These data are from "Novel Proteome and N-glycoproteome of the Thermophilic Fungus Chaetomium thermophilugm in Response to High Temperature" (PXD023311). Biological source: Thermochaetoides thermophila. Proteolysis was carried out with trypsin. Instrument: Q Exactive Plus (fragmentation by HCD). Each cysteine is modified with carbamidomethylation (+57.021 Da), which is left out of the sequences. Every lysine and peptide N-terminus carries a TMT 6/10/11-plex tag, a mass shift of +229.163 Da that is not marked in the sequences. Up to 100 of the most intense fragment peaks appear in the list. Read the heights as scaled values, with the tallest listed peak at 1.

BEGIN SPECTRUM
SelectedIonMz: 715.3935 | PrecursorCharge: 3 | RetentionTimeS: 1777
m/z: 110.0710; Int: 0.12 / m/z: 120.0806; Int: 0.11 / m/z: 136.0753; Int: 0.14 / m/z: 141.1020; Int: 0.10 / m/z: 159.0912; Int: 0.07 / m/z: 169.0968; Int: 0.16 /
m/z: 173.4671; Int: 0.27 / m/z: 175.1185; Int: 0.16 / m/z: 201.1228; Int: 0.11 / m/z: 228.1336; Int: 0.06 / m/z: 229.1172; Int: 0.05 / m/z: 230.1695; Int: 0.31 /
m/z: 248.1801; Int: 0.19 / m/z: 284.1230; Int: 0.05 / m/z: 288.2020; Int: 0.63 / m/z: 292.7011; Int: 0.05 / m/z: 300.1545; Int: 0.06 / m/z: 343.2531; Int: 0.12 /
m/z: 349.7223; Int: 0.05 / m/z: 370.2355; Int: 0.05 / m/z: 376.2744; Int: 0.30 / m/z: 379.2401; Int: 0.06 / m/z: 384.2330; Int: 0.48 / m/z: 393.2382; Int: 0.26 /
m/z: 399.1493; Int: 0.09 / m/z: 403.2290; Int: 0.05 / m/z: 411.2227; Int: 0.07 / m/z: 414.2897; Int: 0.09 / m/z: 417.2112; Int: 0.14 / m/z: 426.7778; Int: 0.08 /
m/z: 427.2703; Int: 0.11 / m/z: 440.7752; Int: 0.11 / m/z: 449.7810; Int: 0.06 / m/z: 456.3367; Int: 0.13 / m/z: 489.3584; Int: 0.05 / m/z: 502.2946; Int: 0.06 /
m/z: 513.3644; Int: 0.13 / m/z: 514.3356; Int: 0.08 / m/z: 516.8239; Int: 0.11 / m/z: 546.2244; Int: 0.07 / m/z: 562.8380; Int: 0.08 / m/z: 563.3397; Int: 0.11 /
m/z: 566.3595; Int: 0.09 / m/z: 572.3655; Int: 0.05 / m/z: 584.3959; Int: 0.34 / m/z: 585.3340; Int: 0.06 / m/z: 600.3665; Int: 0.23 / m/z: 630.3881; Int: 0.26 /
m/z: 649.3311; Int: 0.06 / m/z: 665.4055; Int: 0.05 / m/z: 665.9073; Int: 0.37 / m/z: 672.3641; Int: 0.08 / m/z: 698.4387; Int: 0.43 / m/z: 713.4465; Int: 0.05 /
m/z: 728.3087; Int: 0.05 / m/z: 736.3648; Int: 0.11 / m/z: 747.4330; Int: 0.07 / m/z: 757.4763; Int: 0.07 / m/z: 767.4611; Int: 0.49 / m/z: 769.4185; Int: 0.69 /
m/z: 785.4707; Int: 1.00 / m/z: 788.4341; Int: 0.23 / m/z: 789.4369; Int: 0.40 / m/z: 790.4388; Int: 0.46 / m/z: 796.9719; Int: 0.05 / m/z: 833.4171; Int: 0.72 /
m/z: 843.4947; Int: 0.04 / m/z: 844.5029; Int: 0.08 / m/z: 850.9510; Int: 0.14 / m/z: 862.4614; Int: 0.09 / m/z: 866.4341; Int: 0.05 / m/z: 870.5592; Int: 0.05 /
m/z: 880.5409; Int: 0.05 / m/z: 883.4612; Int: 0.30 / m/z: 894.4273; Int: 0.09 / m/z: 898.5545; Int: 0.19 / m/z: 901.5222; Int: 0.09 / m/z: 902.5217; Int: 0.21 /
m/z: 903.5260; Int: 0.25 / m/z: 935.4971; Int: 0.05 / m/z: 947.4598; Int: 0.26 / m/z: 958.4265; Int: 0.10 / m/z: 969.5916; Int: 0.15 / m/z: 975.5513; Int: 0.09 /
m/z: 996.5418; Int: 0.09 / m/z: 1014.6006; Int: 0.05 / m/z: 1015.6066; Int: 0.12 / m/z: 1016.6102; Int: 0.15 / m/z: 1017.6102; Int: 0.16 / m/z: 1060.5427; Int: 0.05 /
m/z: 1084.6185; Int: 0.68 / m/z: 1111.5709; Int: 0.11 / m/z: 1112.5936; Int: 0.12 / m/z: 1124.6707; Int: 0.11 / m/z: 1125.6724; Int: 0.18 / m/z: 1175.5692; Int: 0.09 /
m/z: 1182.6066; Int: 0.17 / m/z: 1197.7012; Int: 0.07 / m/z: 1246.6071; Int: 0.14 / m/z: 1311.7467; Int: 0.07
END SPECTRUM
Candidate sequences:
  LIGANSIADLNPSM[+15.9949]VDIR | good
Modified residues: oxidation on M14
Formula: C89[13C]4H159N24[15N]O30S
Mass error: +3.6 ppm
Bond coverage: 16 of 17
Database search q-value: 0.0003
Protein: L-lactate dehydrogenase (cytochrome) (CTHT_0032370, G0S561)
Residues: 445-462
Species: Chaetomium thermophilum
Precursor neutral mass: 2143.159 Da
Residues the ladder does not order: G3-A4
Peaks accounted for: 175.1185 is y1, 288.2020 is y2, 403.2290 is y3, 502.2946 is y4, 649.3311 is y5, 736.3648 is y6, 833.4171 is y7, 417.2112 is y7²⁺, 947.4598 is y8, 1060.5427 is y9, 1175.5692 is y10, 1246.6071 is y11, 343.2531 is b1, 456.3367 is b2, 584.3959 is b4, 698.4387 is b5, 785.4707 is b6, 898.5545 is b7, 969.5916 is b8, 1084.6185 is b9, 1197.7012 is b10, 1311.7467 is b11, 585.3340 is y5-CH4SO, 672.3641 is y6-CH4SO, 769.4185 is y7-CH4SO, 883.4612 is y8-CH4SO, 996.5418 is y9-CH4SO, 1111.5709 is y10-CH4SO, 1182.6066 is y11-CH4SO, 767.4611 is b6-H2O, 880.5409 is b7-H2O, 757.4763 is a6, 870.5592 is a7, 300.1545 is internal IAD, 546.2244 is internal PSM[+15.9949]VD, 230.1695 is tag ion